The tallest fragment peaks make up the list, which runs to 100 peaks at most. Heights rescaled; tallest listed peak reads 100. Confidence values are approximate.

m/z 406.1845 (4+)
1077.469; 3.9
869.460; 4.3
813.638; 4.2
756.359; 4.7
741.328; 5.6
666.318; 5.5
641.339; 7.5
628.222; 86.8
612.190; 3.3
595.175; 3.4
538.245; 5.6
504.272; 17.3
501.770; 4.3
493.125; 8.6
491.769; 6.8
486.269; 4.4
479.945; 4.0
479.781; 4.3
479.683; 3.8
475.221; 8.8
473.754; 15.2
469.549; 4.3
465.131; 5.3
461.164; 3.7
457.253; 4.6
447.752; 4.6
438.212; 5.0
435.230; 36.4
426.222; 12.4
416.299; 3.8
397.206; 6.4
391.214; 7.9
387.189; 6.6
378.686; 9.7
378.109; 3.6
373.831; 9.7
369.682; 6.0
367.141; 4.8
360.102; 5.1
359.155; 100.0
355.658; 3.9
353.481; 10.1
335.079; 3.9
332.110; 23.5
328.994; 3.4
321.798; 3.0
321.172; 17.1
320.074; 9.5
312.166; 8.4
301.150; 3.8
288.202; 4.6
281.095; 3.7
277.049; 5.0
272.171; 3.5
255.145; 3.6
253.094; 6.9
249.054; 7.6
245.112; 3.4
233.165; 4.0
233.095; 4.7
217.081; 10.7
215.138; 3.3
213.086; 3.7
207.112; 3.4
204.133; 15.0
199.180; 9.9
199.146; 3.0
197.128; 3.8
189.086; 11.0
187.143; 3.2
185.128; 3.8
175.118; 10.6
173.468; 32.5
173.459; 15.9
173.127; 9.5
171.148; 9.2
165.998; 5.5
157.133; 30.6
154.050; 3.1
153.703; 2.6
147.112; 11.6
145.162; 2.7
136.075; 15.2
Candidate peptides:
  SEDC[Carboxymethyl]FILDHGKDGK (near certain, 99%)
Mods: carboxymethylation on C4
Chemical formula: C68H104N18O26S
Monoisotopic mass: 1620.7090 Da
Matched intensity: 28%
Bond coverage: 10 of 13
Residues whose order the peaks leave open: S1-E2, G10-D12
Fragment assignments: y1+ (147.112); a2+ (189.086); y2+ (204.133); b2+ (217.081); y3-H2O+ (301.150); y6-H2O++ (312.166); y6++ (321.172); b3+ (332.110); y7-H2O++ (369.682); y7++ (378.686); y8-H2O++ (426.222); y8++ (435.230); internal DHGK (438.212); a4+ (465.131); y5-H2O+ (486.269); y9++ (491.769); b4+ (493.125); y5+ (504.272); y6+ (641.339); y7+ (756.359); y8+ (869.460)

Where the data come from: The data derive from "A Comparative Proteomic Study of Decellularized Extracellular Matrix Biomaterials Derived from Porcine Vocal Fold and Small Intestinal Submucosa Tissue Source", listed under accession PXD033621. Biological source: Sus scrofa. Sample details: material: vocal fold; treatment: native (not decellularized). enzyme=trypsin. Mass spectrometer: Orbitrap Fusion.